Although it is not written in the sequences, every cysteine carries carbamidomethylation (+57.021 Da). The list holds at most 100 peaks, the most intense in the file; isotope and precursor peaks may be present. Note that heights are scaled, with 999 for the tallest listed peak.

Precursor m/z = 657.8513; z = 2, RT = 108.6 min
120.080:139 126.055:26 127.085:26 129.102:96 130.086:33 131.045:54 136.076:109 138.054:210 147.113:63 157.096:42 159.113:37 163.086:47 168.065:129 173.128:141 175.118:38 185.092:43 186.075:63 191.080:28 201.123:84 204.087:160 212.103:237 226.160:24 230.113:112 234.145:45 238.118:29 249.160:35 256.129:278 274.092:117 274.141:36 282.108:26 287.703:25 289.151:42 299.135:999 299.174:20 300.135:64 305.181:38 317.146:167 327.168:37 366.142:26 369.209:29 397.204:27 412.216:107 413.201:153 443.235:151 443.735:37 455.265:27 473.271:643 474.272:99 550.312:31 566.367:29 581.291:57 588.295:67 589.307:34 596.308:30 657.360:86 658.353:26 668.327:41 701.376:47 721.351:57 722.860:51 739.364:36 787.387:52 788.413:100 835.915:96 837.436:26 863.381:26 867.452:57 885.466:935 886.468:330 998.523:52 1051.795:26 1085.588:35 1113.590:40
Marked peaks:
147.113,y1 +K
305.181,y3 +SA
473.271,y5 +PA
588.295,y6 +D
701.376,y7 +L
788.413,y8 +S
885.466,y9 +P
443.235,y9²⁺
1085.588,y11 +SL
131.045,b1 +[+43.0058]-S
230.113,b2 +V
317.146,b3 +S
129.102,y1-H2O
130.086,y1-NH3
201.123,y2-NH3
455.265,y5-H2O
867.452,y9-H2O
212.103,b2-H2O
299.135,b3-H2O
412.216,b4-H2O
596.308,b6-H2O
289.151,a3
157.096,internal PS-CO
185.092,internal PS
238.118,internal PAS-H2O
256.129,internal PAS
327.168,internal PASA
397.204,internal LDPA
413.201,internal PSLD
581.291,internal PSLDPA
300.135,b3-H2O 13C
443.735,y9²⁺ 13C
474.272,y5 13C
886.468,y9 13C
Peptide: [+43.0058]-SVSLPSLDPASAK
Estimated confidence: good, 90%
Other contenders: none in contention
Formula: C56H95N15O21
Theoretical neutral mass: 1313.6827 Da
Precursor error: +4.1 ppm
Intensity explained: 70%
From protein: Apolipoprotein B-100 (APOB, P04114)
Taxon: Homo sapiens
Neutral mass: 1313.688 Da

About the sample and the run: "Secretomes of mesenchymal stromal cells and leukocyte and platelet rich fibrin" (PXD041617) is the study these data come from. This sample is of Homo sapiens origin. Recorded for this sample: material: L-PRF conditioned medium; extract: conditioned medium, 3 kDa ultrafiltration. Digestion of the proteins employed trypsin. How were the spectra acquired? On LTQ Orbitrap Elite, using HCD.